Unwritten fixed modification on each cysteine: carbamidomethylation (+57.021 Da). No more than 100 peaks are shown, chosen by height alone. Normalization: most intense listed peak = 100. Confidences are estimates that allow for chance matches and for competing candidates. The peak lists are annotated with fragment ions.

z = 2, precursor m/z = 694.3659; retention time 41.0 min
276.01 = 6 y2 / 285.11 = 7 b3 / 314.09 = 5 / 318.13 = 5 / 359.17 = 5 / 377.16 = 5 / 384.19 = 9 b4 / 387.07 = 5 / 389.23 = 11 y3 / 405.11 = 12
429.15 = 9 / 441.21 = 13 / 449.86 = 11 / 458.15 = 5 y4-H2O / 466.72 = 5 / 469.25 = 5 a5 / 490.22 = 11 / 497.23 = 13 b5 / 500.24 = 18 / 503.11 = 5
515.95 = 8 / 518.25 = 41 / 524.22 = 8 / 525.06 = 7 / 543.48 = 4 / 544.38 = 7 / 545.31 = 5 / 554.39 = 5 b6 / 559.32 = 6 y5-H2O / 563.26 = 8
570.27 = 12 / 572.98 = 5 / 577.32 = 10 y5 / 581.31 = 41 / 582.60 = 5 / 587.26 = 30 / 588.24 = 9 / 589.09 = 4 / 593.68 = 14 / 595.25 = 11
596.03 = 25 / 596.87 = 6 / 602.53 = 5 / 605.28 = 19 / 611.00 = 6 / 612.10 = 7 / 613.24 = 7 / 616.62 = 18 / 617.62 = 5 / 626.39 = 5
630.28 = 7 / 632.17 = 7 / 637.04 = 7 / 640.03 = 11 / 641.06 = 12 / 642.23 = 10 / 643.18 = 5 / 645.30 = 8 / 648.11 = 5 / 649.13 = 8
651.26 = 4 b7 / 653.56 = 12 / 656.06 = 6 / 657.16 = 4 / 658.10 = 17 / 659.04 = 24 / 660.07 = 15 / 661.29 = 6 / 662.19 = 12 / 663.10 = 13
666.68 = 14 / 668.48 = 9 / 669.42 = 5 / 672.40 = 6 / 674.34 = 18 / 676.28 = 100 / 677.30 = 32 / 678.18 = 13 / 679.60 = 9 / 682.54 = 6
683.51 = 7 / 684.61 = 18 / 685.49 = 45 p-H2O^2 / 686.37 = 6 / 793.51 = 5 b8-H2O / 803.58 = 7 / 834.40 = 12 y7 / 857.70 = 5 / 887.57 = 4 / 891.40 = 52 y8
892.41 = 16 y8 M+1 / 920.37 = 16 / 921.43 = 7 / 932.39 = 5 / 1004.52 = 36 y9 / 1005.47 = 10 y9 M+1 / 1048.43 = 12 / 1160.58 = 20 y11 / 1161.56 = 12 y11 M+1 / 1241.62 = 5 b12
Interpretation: VQGVIGPCTSLEK
Estimated confidence: very high, 99%
Competing matches: none
Mods: only the fixed ones
Formula: C59H102N16O20S
Monoisotopic mass: 1386.7177 Da
Error: -0.3 ppm
Share of listed intensity explained: 24%
Cleavages seen: 10 of 12
Neutral mass: 1386.717 Da
Order not shown by the fragments: V1-Q2, T9-S10

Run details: Protein cleavage by trypsin. For these spectra the fragmentation method was CID. Low-resolution MS/MS; allow 0.5 m/z on fragment masses.